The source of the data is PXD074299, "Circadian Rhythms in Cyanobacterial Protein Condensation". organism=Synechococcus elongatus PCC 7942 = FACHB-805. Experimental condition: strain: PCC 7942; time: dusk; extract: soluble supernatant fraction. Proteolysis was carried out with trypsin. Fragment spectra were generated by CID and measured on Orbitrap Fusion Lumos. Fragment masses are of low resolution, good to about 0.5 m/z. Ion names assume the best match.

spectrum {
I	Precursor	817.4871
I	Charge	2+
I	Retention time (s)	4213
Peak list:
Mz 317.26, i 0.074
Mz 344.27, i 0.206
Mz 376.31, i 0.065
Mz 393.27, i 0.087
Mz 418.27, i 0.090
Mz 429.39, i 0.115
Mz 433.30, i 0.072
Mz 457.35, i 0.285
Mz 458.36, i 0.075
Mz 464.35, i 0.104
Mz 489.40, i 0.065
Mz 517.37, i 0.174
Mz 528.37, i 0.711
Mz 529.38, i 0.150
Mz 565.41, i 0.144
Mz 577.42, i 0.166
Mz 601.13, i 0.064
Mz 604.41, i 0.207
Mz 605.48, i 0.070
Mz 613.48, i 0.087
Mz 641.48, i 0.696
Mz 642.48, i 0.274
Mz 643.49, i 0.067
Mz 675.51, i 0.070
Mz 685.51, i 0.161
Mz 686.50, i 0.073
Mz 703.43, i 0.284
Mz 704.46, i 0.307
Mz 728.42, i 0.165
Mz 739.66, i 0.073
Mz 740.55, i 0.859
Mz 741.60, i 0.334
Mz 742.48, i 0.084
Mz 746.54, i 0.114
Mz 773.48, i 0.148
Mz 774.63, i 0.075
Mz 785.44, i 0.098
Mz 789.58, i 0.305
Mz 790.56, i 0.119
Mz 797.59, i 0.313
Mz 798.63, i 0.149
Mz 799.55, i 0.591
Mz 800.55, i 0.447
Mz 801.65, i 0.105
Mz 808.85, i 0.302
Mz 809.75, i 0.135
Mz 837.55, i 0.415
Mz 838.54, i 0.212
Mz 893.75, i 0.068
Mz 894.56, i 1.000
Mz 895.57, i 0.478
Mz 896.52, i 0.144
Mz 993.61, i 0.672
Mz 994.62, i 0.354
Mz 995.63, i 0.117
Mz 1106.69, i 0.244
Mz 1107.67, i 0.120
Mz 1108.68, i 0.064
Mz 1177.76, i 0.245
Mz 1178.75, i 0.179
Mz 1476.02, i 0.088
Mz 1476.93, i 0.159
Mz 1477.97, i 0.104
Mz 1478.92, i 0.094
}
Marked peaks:
y1 +K[TMT6plex]	376.31
y2 +G	433.30
y4 +GS	577.42
y6 +PY	837.55
y7 +G	894.56
y8 +V	993.61
y9 +I	1106.69
y10 +A	1177.76
b1 +[TMT6plex]-N	344.27
b2 +I	457.35
b3 +A	528.37
b4 +I	641.48
b6 +VG	797.59
a2	429.39
a4	613.48
b5 or y5	740.55
parent-H2O²⁺	808.85
b2+i	458.36
b3+i	529.38
b4+i	642.48
b6+i	798.63
y6+i	838.54
y7+i	895.57
y8+i	994.62
y9+i	1107.67
y10+i	1178.75
Assignment: [TMT6plex]-NIAIVGPYGSGK[TMT6plex]
Match probability: 99%
PTMs: a TMT 6/10/11-plex tag on the N-terminus and a TMT 6/10/11-plex tag on K12
Molecular formula: C69[13C]8H126N16[15N]2O20
Mass error: -0.5 ppm
Matched intensity: 60%
From protein: Elongation factor EF-G (Synpcc7942_2082, Q31LF7)
Species: Synechococcus elongatus
Neutral mass: 1632.960 Da
Order not shown by the fragments: P7-Y8, G9-S10